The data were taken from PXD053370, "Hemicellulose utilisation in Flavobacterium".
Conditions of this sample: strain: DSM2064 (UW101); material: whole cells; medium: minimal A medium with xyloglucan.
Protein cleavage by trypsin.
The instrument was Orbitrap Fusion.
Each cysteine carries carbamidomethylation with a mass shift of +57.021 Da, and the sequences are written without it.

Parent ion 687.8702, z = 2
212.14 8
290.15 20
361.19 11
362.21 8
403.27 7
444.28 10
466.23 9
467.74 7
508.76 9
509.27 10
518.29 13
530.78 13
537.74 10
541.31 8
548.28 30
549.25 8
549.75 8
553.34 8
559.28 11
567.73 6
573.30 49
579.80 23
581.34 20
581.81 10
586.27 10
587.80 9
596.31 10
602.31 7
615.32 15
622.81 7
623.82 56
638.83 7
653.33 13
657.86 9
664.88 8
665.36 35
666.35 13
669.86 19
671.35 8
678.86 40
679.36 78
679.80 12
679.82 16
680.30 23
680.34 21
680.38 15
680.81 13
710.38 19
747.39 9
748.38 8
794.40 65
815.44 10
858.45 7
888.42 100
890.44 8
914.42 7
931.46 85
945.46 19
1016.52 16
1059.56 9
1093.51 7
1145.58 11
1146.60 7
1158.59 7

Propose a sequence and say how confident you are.
KTTIHEFEITR (confidence 0.99)

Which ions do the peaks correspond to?
518.29 is y4; 665.36 is y5; 794.40 is y6; 931.46 is y7; 466.23 is y7(2+); 1145.58 is y9; 573.30 is y9(2+); 623.82 is y10(2+); 444.28 is b4; 581.34 is b5; 710.38 is b6; 914.42 is y7-17; 212.14 is b2-18; 553.34 is a5; 678.86 is prec-18(2+); 679.36 is prec-17(2+)

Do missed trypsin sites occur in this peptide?
1; cleavage was missed after K1.